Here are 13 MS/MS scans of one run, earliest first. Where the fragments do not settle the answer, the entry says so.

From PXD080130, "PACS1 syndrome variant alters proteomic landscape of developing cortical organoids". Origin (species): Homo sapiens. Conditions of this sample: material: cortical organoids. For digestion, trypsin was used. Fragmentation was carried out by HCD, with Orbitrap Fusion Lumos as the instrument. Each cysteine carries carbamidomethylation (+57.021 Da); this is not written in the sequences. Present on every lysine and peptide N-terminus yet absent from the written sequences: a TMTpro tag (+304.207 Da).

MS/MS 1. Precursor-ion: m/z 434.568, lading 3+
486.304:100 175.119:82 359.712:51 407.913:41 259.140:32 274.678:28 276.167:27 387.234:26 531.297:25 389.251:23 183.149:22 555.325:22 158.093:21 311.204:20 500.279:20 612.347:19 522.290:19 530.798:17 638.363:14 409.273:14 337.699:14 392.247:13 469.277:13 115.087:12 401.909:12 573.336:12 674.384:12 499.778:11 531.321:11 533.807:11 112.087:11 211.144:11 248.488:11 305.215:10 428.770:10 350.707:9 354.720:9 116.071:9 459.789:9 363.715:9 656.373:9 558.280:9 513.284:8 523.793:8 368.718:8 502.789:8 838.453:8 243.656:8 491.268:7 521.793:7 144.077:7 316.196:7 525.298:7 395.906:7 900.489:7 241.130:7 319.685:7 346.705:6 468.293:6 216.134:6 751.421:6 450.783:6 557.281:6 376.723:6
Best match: SRTS[+79.9663]PITR
P(correct): 55%
Next best: SRT[+79.9663]SPITR (45%)
Too few site-determining ions to place the modification firmly.
Protein: Serine/arginine repetitive matrix protein 2 (SRRM2, Q9UQ35)
Position in protein: 1972-1979
Organism: Homo sapiens
Precursor neutral mass: 1300.682 Da
Identified fragments for the first candidate: 486.304 [y4], 175.119 [y1], 359.712 [b4-H3PO4++], 259.140 [y2-NH3], 274.678 [b2++], 276.167 [y2], 389.251 [y3], 183.149 [int. PI-CO], 555.325 [y5-H3PO4], 158.093 [y1-NH3], 392.247 [b1], 469.277 [y4-NH3], 401.909 [parent-H3PO4+++], 531.321 [b2-NH3], 112.087 [immonium R-NH3], 211.144 [int. PI], 305.215 [tag ion], 656.373 [y6-H3PO4], 243.656 [y4++], 316.196 [b3-H2O++], 468.293 [y4-H2O]

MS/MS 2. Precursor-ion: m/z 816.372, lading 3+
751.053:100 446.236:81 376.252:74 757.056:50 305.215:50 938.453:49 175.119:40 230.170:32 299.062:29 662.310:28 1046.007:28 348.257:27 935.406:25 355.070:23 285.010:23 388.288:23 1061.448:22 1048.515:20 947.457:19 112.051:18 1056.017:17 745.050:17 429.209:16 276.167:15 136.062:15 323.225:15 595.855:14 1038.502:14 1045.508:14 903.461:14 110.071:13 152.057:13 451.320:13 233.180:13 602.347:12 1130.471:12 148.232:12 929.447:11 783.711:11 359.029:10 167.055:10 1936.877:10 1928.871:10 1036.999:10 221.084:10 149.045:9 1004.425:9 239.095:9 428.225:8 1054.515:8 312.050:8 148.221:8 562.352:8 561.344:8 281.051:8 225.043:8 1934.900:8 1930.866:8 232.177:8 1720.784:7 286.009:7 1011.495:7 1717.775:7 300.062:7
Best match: APESKS[+79.9663]GS[+79.9663]GSESEPSSR
P(correct): 90%
Matched intensity: 35%
Protein: Segment polarity protein dishevelled homolog DVL-2 (DVL2, O14641)
Position in protein: 611-627
Organism: Homo sapiens
Precursor neutral mass: 2446.094 Da
Identified fragments: 446.236 [y4], 376.252 [b1], 305.215 [tag ion], 175.119 [y1], 662.310 [y6], 348.257 [a1], 935.406 [y9], 1061.448 [y11-H3PO4], 429.209 [y4-NH3], 595.855 [b6-H3PO4++], 602.347 [b3], 783.711 [parent-H3PO4+++], 1004.425 [y10-H3PO4], 428.225 [y4-H2O], 561.344 [b5++]

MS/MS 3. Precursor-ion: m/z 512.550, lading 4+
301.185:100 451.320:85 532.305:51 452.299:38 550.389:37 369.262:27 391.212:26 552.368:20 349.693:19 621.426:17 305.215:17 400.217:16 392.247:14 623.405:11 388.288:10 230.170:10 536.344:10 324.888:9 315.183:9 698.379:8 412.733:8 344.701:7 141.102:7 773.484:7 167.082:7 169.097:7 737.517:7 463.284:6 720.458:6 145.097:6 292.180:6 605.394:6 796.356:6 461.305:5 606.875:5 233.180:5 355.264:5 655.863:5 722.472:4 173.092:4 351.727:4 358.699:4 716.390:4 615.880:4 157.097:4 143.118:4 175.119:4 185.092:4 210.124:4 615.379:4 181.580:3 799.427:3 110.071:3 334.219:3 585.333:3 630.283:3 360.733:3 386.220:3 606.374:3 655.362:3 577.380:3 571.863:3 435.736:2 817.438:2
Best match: KPS[+79.9663]PAASPATK
P(correct): 99%
Matched intensity: 35%
Protein: MICAL-like protein 1 (MICALL1, Q8N3F8)
Position in protein: 638-648
Organism: Homo sapiens
Precursor neutral mass: 2046.171 Da
Identified fragments: 451.320 [y1], 452.299 [b3-H3PO4++], 369.262 [b1++], 552.368 [y2], 305.215 [tag ion], 623.405 [y3], 536.344 [b5-H3PO4++], 737.517 [b1], 720.458 [y4], 605.394 [y3-H2O], 655.863 [b7-H2O++ isotope], 351.727 [y4-H2O++], 615.880 [b7-H3PO4++ isotope], 615.379 [b7-H3PO4++], 585.333 [b5++], 360.733 [y4++], 606.374 [y3-NH3], 655.362 [b7-H2O++], 571.863 [b6-H3PO4++]

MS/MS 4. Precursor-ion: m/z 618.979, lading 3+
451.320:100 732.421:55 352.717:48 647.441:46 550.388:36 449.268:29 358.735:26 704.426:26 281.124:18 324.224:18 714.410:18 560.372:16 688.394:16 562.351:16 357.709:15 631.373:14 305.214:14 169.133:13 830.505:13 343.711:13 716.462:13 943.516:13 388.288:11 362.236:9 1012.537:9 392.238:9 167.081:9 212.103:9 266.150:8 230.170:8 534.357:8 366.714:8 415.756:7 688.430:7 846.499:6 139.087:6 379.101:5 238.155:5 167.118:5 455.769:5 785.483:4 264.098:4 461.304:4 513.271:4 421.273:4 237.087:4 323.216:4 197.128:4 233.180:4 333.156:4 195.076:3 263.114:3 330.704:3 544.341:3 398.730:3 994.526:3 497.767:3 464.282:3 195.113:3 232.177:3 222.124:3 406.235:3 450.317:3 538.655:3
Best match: GSIS[+79.9663]TPNS[+79.9663]PVK
P(correct): 70%
Next best: GSIST[+79.9663]PNS[+79.9663]PVK (30%)
Too few site-determining ions to place the modification firmly.
Protein: Tetratricopeptide repeat protein 28 (TTC28, Q96AY4)
Position in protein: 2101-2111
Organism: Homo sapiens
Precursor neutral mass: 1853.915 Da
Identified fragments for the first candidate: 451.320 [y1], 732.421 [b5-H3PO4], 647.441 [y3], 550.388 [y2], 449.268 [b2], 358.735 [y4-H3PO4++], 324.224 [y3++], 562.351 [b3], 631.373 [b4-H3PO4], 305.214 [tag ion], 169.133 [int. PV-CO], 830.505 [y5-H3PO4], 716.462 [y4-H3PO4], 943.516 [b7-H3PO4], 362.236 [b1], 212.103 [int. PN], 534.357 [a3], 415.756 [y5-H3PO4++], 379.101 [int. PNS[+79.9663]], 513.271 [y6++], 421.273 [a2], 197.128 [int. PV], 544.341 [b3-H2O], 464.282 [y6-H3PO4++]

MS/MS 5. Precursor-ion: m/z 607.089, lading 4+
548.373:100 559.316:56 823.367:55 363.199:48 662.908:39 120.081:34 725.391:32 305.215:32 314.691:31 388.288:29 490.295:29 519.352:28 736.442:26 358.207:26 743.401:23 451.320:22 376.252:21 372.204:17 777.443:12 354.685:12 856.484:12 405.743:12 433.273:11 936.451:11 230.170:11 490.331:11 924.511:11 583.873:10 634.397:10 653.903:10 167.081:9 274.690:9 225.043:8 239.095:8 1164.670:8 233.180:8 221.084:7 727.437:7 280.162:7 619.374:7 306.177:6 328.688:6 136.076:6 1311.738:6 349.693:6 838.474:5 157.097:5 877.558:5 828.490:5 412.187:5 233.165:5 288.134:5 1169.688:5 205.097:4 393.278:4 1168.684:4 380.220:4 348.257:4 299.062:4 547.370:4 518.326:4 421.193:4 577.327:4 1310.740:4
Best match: ANS[+79.9663]PSLFGTEGKPK
P(correct): 99%
Matched intensity: 58%
Protein: SH3 domain-containing kinase-binding protein 1 (SH3KBP1, Q96B97)
Position in protein: 585-598
Organism: Homo sapiens
Precursor neutral mass: 2424.327 Da
Identified fragments: 548.373 [y2], 559.316 [b3-H3PO4], 823.367 [b5-H2O], 662.908 [y7++], 120.081 [immonium F], 305.215 [tag ion], 490.295 [b2], 519.352 [y4++], 736.442 [y8++], 743.401 [b5-H3PO4], 451.320 [y1], 376.252 [b1], 856.484 [b6-H3PO4], 936.451 [b6-H2O], 490.331 [int. GK], 583.873 [y5++], 634.397 [y6++], 653.903 [y7-H2O++], 274.690 [y2++], 727.437 [y8-H2O++], 619.374 [int. EGK], 205.097 [int. FG], 348.257 [a1]

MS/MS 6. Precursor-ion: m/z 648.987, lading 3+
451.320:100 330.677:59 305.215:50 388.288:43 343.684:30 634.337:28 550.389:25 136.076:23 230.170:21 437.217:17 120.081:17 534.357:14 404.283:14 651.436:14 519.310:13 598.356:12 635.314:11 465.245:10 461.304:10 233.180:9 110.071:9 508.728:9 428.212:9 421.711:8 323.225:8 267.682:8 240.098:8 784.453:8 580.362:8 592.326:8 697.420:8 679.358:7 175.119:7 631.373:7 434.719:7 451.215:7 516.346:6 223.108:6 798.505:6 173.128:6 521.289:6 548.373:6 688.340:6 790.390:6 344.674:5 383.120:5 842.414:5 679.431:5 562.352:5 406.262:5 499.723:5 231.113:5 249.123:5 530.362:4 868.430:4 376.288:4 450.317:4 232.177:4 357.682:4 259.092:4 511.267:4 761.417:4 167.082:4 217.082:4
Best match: CTS[+79.9663]PPGLSYM[+15.9949]K
P(correct): 80%
Next best: CT[+79.9663]SPPGLSYM[+15.9949]K (10%); CTSPPGLS[+79.9663]YM[+15.9949]K (10%)
Too few site-determining ions to place the modification firmly.
Protein: Protein Shroom2 (SHROOM2, Q13796)
Position in protein: 1295-1305
Organism: Homo sapiens
Precursor neutral mass: 1943.939 Da
Identified fragments for the first candidate: 451.320 [y1], 305.215 [tag ion], 136.076 [immonium Y], 534.357 [y2-CH4SO], 598.356 [y2], 635.314 [b3-H3PO4], 465.245 [b1], 784.453 [y4-CH4SO], 697.420 [y3-CH4SO], 761.417 [y3]

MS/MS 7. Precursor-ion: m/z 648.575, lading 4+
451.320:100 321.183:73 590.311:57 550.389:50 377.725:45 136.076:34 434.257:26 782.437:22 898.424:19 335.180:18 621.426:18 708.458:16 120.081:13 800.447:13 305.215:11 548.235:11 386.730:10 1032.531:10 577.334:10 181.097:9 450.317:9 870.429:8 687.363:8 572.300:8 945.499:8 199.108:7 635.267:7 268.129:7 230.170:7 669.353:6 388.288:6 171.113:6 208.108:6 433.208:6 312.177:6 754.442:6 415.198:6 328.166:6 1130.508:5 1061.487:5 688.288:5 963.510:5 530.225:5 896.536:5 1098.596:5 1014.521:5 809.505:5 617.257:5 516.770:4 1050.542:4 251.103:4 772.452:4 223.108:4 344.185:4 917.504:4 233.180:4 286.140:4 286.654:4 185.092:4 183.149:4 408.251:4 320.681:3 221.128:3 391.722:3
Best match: ESS[+79.9663]PLYSPTFSDSTSAVK
P(correct): 65%
Next best: ES[+79.9663]SPLYSPTFSDSTSAVK (35%)
Too few site-determining ions to place the modification firmly.
Protein: Microtubule-associated protein 1B (MAP1B, P46821)
Position in protein: 1791-1808
Organism: Homo sapiens
Precursor neutral mass: 2590.271 Da
Identified fragments for the first candidate: 451.320 [y1], 590.311 [b3-H3PO4], 550.389 [y2], 136.076 [immonium Y], 434.257 [b1], 898.424 [b5], 621.426 [y3], 708.458 [y4], 120.081 [immonium F], 800.447 [b5-H3PO4], 305.215 [tag ion], 548.235 [int. PTFSD], 181.097 [int. PT-H2O], 870.429 [a5], 687.363 [b4-H3PO4], 199.108 [int. PT], 635.267 [int. PTFSDS], 268.129 [int. SPT-H2O], 171.113 [int. AV], 433.208 [int. SPTF], 1130.508 [b7-H2O], 1061.487 [b6], 688.288 [b3], 963.510 [b6-H3PO4], 896.536 [y6], 1098.596 [y8], 809.505 [y5], 1050.542 [b7-H3PO4], 251.103 [int. YS], 223.108 [int. YS-CO], 286.140 [int. SPT], 185.092 [int. SP]

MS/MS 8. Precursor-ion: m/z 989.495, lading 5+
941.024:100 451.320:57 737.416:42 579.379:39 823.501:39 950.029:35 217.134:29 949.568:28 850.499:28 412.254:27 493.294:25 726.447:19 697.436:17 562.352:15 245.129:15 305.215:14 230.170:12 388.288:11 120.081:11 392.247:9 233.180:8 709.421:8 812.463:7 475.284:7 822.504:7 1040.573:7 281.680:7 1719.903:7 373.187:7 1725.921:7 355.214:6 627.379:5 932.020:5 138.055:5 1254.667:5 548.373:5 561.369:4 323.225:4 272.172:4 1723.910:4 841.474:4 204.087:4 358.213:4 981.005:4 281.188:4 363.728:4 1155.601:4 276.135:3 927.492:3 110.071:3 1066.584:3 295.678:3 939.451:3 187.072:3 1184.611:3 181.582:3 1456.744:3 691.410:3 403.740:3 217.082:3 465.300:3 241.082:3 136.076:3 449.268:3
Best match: STPFIVPSS[+79.9663]PTEQEGRQDKPM[+15.9949]DTSVLSEEGGEPFQK
P(correct): 45%
Next best: STPFIVPSSPTEQEGRQDKPM[+15.9949]DTSVLS[+79.9663]EEGGEPFQK (10%); STPFIVPSSPTEQEGRQDKPM[+15.9949]DTS[+79.9663]VLSEEGGEPFQK (10%); STPFIVPS[+79.9663]SPTEQEGRQDKPM[+15.9949]DTSVLSEEGGEPFQK (10%)
Too few site-determining ions to place the modification firmly.
Precursor neutral mass: 4942.439 Da
Identified fragments for the first candidate: 451.320 [y1], 737.416 [b4], 579.379 [y2], 823.501 [y4], 217.134 [int. PF-CO], 949.568 [b6], 850.499 [b5], 412.254 [y4++], 493.294 [b2], 726.447 [y3], 562.352 [a3], 245.129 [int. PF], 305.215 [tag ion], 120.081 [immonium F], 392.247 [b1], 709.421 [y3-NH3], 475.284 [b2-H2O], 822.504 [a5], 281.680 [y2-NH3++], 373.187 [int. PFQ], 355.214 [y3-NH3++], 561.369 [y2-H2O], 358.213 [int. PFI], 363.728 [y3++], 276.135 [int. FQ], 1066.584 [y7], 187.072 [int. EG], 403.740 [y4-NH3++], 217.082 [int. DT], 465.300 [a2]

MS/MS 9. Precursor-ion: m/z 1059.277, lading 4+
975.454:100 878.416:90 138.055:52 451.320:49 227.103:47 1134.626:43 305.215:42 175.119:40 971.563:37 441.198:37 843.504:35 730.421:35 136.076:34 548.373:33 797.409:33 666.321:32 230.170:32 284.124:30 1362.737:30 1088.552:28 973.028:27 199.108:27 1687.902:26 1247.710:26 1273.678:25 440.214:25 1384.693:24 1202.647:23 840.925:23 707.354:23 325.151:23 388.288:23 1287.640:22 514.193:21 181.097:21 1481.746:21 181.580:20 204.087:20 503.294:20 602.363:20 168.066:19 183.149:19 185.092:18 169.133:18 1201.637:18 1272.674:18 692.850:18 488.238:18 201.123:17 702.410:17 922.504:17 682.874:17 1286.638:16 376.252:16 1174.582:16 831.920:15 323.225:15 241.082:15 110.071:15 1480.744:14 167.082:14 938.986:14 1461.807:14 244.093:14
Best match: RKGS[+79.9663]DDDGGDSPVQDIDTPEVDLYQLQVNTLR
P(correct): 95%
Matched intensity: 33%
Protein: Histone deacetylase complex subunit SAP30 (SAP30, O75446)
Position in protein: 128-159
Organism: Homo sapiens
Precursor neutral mass: 4233.079 Da
Identified fragments: 1134.626 [y9], 305.215 [tag ion], 175.119 [y1], 971.563 [y8], 441.198 [int. PEVD], 843.504 [y7], 730.421 [y6], 136.076 [immonium Y], 797.409 [b10-H3PO4++], 1362.737 [y11], 1687.902 [y14], 1247.710 [y10], 440.214 [int. PVQD], 840.925 [b11-H3PO4++], 503.294 [y4], 602.363 [y5], 682.874 [b7-H3PO4++], 1174.582 [b17-H3PO4++], 938.986 [b13-H3PO4++], 1461.807 [y12]

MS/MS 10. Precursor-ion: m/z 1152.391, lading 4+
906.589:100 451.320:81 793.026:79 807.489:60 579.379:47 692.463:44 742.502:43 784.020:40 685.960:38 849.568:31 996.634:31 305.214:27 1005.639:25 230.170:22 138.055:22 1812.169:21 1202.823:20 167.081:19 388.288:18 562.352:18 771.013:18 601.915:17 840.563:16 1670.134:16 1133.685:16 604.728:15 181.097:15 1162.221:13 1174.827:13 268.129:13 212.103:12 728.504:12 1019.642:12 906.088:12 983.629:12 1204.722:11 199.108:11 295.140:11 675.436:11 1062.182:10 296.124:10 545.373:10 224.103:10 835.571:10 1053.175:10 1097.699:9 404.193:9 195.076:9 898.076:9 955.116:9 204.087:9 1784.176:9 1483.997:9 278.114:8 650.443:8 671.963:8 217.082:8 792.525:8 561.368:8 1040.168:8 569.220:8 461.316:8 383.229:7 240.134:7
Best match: RKPVLPALTINPTIAEGPS[+79.9663]PTSEGASEANLVDLQK
P(correct): 60%
Next best: RKPVLPALTINPTIAEGPSPTS[+79.9663]EGASEANLVDLQK (15%); RKPVLPALTINPTIAEGPSPTSEGAS[+79.9663]EANLVDLQK (15%); RKPVLPALTINPTIAEGPSPT[+79.9663]SEGASEANLVDLQK (10%)
Too few site-determining ions to place the modification firmly.
Protein: Dual specificity mitogen-activated protein kinase kinase 2 (MAP2K2, P36507)
Position in protein: 5-39
Organism: Homo sapiens
Precursor neutral mass: 4605.535 Da
Identified fragments for the first candidate: 906.589 [b11++], 451.320 [y1], 793.026 [b9++], 807.489 [y4], 579.379 [y2], 692.463 [y3], 742.502 [b8++], 784.020 [b9-H2O++], 685.960 [b7++], 849.568 [b10++], 996.634 [b13-H2O++], 305.214 [tag ion], 1005.639 [b13++], 1812.169 [b11], 1202.823 [b5], 562.352 [y2-NH3], 601.915 [b5++], 840.563 [b10-H2O++], 1133.685 [y7], 604.728 [b11+++], 181.097 [int. PT-H2O], 1162.221 [b16++], 1174.827 [a5], 212.103 [int. NP], 1019.642 [y6], 1204.722 [y8], 199.108 [int. PT], 675.436 [y3-NH3], 1062.182 [b14++], 545.373 [b4++], 1053.175 [b14-H2O++], 1097.699 [b15++], 898.076 [b11-NH3++], 955.116 [b12++], 1784.176 [a11], 1483.997 [b8], 650.443 [b6++], 217.082 [int. SE], 561.368 [y2-H2O], 461.316 [b1], 383.229 [int. PALT]

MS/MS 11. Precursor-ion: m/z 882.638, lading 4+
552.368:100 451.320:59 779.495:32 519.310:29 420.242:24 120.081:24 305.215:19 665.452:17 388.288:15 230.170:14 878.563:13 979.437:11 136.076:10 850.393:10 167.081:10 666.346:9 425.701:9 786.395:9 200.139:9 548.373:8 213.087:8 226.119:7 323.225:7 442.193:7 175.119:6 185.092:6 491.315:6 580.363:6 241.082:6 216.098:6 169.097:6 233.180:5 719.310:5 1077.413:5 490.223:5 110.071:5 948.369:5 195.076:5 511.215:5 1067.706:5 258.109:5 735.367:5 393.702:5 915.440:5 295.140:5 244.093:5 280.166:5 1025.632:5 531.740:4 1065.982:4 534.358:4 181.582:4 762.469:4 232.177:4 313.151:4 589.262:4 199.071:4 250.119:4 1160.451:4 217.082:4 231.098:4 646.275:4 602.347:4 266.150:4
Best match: DVM[+15.9949]S[+79.9663]DETNNEETES[+79.9663]PSQEFVNITK
P(correct): 70%
Next best: DVM[+15.9949]S[+79.9663]DETNNEETESPS[+79.9663]QEFVNITK (10%); DVM[+15.9949]S[+79.9663]DETNNEET[+79.9663]ESPSQEFVNITK (10%)
Too few site-determining ions to place the modification firmly.
Protein: Microtubule-associated protein 1B (MAP1B, P46821)
Position in protein: 1141-1164
Organism: Homo sapiens
Precursor neutral mass: 3526.523 Da
Identified fragments for the first candidate: 552.368 [y2], 451.320 [y1], 779.495 [y4], 519.310 [b2], 420.242 [b1], 120.081 [immonium F], 305.215 [tag ion], 665.452 [y3], 878.563 [y5], 979.437 [b6-H3PO4], 850.393 [b5-H3PO4], 167.081 [int. PS-H2O], 666.346 [b3], 213.087 [int. ET-H2O], 442.193 [int. PSQE], 185.092 [int. PS], 491.315 [a2], 216.098 [int. TN], 1077.413 [b6], 948.369 [b5], 258.109 [int. QE], 735.367 [b4-H3PO4], 295.140 [int. PSQ-H2O], 244.093 [int. NE], 1025.632 [y6], 534.358 [y2-H2O], 762.469 [y4-NH3], 313.151 [int. PSQ], 589.262 [int. PSQEF], 1160.451 [b7-H2O], 231.098 [int. ET], 602.347 [b3-CH4SO]

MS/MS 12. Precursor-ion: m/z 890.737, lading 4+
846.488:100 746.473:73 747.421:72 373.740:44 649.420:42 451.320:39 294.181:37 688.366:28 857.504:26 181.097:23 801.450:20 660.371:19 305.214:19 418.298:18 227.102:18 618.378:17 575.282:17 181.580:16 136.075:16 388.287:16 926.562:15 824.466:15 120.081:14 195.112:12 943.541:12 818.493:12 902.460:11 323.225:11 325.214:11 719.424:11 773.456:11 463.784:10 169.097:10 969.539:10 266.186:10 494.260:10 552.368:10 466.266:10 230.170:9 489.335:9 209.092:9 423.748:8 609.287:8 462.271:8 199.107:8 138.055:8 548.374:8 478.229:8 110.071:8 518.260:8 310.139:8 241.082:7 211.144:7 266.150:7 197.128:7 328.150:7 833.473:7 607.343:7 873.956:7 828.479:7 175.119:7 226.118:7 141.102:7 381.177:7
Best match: LAEEVPPPPEGLIPAPPVPETTPT[+79.9663]PPTK
P(correct): 80%
Next best: LAEEVPPPPEGLIPAPPVPETT[+79.9663]PTPPTK (5%)
Too few site-determining ions to place the modification firmly.
Protein: Protein CASC3 (CASC3, O15234)
Position in protein: 420-447
Organism: Homo sapiens
Precursor neutral mass: 3558.919 Da
Identified fragments for the first candidate: 846.488 [b5], 746.473 [y4], 747.421 [b4], 373.740 [y4++], 649.420 [y3], 451.320 [y1], 294.181 [int. VPP], 181.097 [int. TP-H2O], 305.214 [tag ion], 418.298 [b1], 227.102 [int. PE], 618.378 [b3], 575.282 [int. PPPPEG], 926.562 [y6-H3PO4], 824.466 [y13-H3PO4++], 195.112 [int. PP], 943.541 [b6], 818.493 [a5], 325.214 [y3++], 719.424 [a4], 463.784 [y6-H3PO4++], 169.097 [int. PA], 494.260 [int. PPEGL], 552.368 [y2], 489.335 [b2], 209.092 [int. PE-H2O], 462.271 [int. PAPPV], 199.107 [int. TP], 478.229 [int. PPPEG], 518.260 [int. PPPPE], 310.139 [int. PET-H2O], 211.144 [int. IP], 266.150 [int. PAP], 197.128 [int. VP], 328.150 [int. PET], 607.343 [int. PPEGLI], 828.479 [b5-H2O], 141.102 [int. PA-CO], 381.177 [int. PPEG]

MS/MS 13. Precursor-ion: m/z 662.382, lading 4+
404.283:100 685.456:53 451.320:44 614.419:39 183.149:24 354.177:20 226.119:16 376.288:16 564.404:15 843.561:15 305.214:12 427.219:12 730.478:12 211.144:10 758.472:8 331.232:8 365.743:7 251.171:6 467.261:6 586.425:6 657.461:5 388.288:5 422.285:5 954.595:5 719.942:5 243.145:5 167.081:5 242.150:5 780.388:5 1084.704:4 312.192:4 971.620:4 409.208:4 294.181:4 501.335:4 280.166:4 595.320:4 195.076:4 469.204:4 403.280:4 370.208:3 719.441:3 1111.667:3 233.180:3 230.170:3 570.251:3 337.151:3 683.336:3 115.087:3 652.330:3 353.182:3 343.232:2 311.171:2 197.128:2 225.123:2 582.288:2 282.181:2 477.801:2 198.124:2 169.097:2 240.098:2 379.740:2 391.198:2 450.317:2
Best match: VPLAPITDPQQLQLS[+79.9663]PLK
P(correct): 99%
Matched intensity: 83%
Protein: Ribonucleoside-diphosphate reductase subunit M2 (RRM2, P31350)
Position in protein: 6-23
Organism: Homo sapiens
Precursor neutral mass: 2645.499 Da
Identified fragments: 404.283 [b1], 685.456 [b4], 451.320 [y1], 614.419 [b3], 183.149 [int. PL-CO], 354.177 [int. PQQ], 226.119 [int. PQ], 376.288 [a1], 564.404 [y2], 843.561 [y5-H3PO4], 305.214 [tag ion], 427.219 [int. PITD], 730.478 [y4-H3PO4], 211.144 [int. PL], 331.232 [y3++], 365.743 [y4-H3PO4++], 467.261 [int. PQQL], 586.425 [a3], 657.461 [a4], 422.285 [y5-H3PO4++], 719.942 [y10-H3PO4++ isotope], 242.150 [int. QL], 1084.704 [y7-H3PO4], 312.192 [int. PIT], 971.620 [y6-H3PO4], 294.181 [int. PIT-H2O], 501.335 [b2], 595.320 [int. PQQLQ], 469.204 [int. DPQQ], 370.208 [int. QQL], 719.441 [y10-H3PO4++], 1111.667 [b8], 652.330 [int. PITDPQ], 282.181 [int. PLA], 198.124 [int. PQ-CO], 169.097 [int. AP]